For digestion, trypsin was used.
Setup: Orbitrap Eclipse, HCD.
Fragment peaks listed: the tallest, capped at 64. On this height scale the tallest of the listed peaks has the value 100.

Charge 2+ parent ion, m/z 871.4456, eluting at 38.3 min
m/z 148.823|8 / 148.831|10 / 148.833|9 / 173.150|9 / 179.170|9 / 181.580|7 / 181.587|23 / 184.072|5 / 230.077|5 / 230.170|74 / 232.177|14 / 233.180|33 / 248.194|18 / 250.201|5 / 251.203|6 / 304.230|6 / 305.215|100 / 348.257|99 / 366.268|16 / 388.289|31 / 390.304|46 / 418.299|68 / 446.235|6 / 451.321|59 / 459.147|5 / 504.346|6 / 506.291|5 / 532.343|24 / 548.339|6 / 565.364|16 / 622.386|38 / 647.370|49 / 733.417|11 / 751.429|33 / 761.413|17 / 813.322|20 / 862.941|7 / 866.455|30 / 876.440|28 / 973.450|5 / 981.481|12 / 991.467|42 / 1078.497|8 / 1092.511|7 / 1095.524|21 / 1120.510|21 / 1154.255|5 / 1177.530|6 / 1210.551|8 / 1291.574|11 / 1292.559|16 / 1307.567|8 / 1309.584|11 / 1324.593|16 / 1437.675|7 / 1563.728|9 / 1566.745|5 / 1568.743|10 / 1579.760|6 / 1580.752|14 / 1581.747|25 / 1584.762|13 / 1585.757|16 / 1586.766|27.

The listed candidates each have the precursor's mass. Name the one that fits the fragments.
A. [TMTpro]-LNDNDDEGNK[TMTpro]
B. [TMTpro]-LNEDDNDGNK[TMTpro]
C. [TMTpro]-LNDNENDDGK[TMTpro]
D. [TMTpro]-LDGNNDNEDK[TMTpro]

A, sequence [TMTpro]-LNDNDDEGNK[TMTpro]. Counting the matched b and y ions gives 18 for A, 10 for B, 10 for C and 4 for D.

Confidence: 99%
Assignments: 451.321 y(1), 565.364 y(2), 622.386 y(3), 751.429 y(4), 866.455 y(5), 981.481 y(6), 1095.524 y(7), 1210.551 y(8), 1324.593 y(9), 418.299 b(1), 532.343 b(2), 647.370 b(3), 761.413 b(4), 876.440 b(5), 991.467 b(6), 1120.510 b(7), 1177.530 b(8), 1291.574 b(9), 548.339 y(2)-NH3, 733.417 y(4)-H2O, 1078.497 y(7)-NH3, 1307.567 y(9)-NH3, 973.450 b(6)-H2O, 390.304 a(1), 504.346 a(2), 1092.511 a(7), 862.941 p-NH3++, 230.077 ND internal, 459.147 NDND internal, 305.215 intact tag